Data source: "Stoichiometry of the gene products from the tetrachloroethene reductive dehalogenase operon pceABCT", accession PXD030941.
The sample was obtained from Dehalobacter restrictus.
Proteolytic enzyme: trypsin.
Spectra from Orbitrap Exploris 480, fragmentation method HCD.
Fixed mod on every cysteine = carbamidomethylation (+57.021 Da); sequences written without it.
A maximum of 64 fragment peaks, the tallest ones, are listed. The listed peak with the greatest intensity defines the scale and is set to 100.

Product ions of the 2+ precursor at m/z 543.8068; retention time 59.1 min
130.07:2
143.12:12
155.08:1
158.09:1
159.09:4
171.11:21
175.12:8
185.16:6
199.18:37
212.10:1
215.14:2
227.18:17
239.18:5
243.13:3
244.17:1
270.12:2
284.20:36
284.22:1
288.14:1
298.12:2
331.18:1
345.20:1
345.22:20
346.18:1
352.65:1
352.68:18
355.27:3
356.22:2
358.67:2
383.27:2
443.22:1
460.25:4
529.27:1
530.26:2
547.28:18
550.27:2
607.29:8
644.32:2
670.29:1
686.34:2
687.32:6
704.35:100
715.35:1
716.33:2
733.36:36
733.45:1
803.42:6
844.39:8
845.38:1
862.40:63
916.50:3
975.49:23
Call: GILVPGGFGNR (high, 99%)
Mods: none | Cleavages seen: 7 of 10 | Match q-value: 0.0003 | Neutral mass: 1085.599 Da | Residues the ladder does not order: G1-I2, G7-F8, G9-N10
Ion assignments: 704.35 (y7+), 284.20 (b3+), 171.11 (b2+), 352.68 (y7++), 143.12 (a2+), 607.29 (y6+), 175.12 (y1+), 687.32 (y7-NH3+), 803.42 (y8+), 916.50 (y9+), 355.27 (a4+), 550.27 (y5+), 383.27 (b4+), 212.10 (internal PGG), 155.08 (internal PG), 346.18 (y3+), 158.09 (y1-NH3+)
Apparently also in the isolation window: ILEWSDGIR/2 at m/z 544.79, with 227.18 (b2+), 345.22 (y3+), 356.22 (b3+), 460.25 (y4+), 547.28 (y5+), 733.36 (y6+), 862.40 (y7+), 975.49 (y8+)